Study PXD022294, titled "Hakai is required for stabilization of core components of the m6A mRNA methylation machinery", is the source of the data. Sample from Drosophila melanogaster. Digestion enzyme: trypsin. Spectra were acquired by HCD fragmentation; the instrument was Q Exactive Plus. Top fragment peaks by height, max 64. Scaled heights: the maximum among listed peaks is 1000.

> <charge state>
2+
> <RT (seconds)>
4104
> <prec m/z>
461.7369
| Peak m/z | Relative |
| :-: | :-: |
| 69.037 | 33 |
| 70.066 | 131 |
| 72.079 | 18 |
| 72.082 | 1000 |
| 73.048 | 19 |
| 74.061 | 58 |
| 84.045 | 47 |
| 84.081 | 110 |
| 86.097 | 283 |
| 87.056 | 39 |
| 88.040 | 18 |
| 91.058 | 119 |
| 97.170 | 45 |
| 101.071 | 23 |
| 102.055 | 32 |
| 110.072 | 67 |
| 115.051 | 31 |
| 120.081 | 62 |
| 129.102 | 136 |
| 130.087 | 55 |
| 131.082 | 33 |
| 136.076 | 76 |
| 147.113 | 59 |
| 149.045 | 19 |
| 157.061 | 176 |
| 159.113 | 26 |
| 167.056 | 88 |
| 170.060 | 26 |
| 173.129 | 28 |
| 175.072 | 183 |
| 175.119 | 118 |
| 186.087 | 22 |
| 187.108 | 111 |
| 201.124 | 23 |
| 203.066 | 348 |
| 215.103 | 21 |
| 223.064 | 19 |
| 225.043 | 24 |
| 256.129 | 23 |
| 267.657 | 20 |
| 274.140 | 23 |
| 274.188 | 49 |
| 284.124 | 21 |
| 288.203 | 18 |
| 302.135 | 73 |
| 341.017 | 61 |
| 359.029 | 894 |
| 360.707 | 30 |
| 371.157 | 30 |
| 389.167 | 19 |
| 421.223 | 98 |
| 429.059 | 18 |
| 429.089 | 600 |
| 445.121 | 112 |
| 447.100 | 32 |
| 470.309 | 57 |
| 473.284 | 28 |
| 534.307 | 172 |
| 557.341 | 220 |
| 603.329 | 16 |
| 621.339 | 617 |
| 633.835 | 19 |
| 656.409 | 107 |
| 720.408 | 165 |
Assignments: 72.082 -> immonium V, 86.097 -> immonium L/I, 88.040 -> immonium D, 159.113 -> int. VS-CO, 173.129 -> int. SL-CO, 175.072 -> a2, 175.119 -> y1, 187.108 -> int. VS, 201.124 -> int. SL, 203.066 -> b2, 215.103 -> int. DV, 267.657 -> y4^2, 274.140 -> a3, 274.188 -> y2, 284.124 -> b3-H2O, 302.135 -> b3, 360.707 -> y6^2, 371.157 -> b4-H2O, 389.167 -> b4, 421.223 -> y3, 470.309 -> y4-CH4SO, 534.307 -> y4, 557.341 -> y5-CH4SO, 603.329 -> y5-H2O, 621.339 -> y5, 656.409 -> y6-CH4SO, 720.408 -> y6
Proposed peptide: SDVSLM[Oxidation]VR
Assignment confidence: 0.99
Modifications: oxidation on M6 | Elemental formula: C37H67N11O14S | Theoretical neutral mass: 921.4590 Da | Bond coverage: 6 of 7 | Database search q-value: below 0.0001 | Measured neutral mass: 921.459 Da | Stretches of unproven order: S1-D2